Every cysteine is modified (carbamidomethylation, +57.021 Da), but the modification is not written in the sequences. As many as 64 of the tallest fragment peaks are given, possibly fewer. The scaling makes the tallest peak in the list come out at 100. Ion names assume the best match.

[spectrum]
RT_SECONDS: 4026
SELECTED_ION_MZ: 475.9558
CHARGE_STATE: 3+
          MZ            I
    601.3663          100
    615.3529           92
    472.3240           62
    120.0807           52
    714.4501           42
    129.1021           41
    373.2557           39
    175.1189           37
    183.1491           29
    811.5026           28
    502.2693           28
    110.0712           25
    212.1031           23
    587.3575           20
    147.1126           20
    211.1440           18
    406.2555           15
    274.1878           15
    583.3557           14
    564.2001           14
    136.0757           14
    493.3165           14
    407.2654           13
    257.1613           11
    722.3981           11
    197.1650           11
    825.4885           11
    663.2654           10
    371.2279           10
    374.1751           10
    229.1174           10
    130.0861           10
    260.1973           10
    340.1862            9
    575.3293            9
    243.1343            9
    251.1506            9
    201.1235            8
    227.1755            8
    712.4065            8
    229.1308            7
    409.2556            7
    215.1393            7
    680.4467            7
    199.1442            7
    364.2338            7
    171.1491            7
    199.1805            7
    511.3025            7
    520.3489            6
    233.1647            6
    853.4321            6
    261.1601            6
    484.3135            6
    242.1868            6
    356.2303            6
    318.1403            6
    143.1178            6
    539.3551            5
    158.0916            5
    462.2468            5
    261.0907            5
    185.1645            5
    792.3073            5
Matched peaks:
175.1189 → y1 +R
274.1878 → y2 +V
373.2557 → y3 +V
472.3240 → y4 +V
601.3663 → y5 +E
714.4501 → y6 +L
811.5026 → y7 +P
406.2555 → y7 2+
242.1868 → b2 +KL
371.2279 → b3 +E
502.2693 → b4 +M
615.3529 → b5 +I
712.4065 → b6 +P
825.4885 → b7 +L
158.0916 → y1-NH3
257.1613 → y2-NH3
356.2303 → y3-NH3
583.3557 → y5-H2O
587.3575 → a5
171.1491 → internal VV-CO
183.1491 → internal IP-CO
199.1442 → internal VV
201.1235 → internal EV-CO
211.1440 → internal IP
215.1393 → internal LE-CO
229.1174 → internal EV
243.1343 → internal LE
261.0907 → internal EM
340.1862 → internal PLE
374.1751 → internal LEM
Leading candidate: KLEMIPLEVVVR
Confidence: very strong, 99%
Modified residues: none
Monoisotopic mass: 1424.8425 Da
Cleavages seen: 10 of 11
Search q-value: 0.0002

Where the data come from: Peptides were produced with trypsin as the protease. The measurements used Orbitrap Exploris 480 as the mass spectrometer and HCD for fragmentation.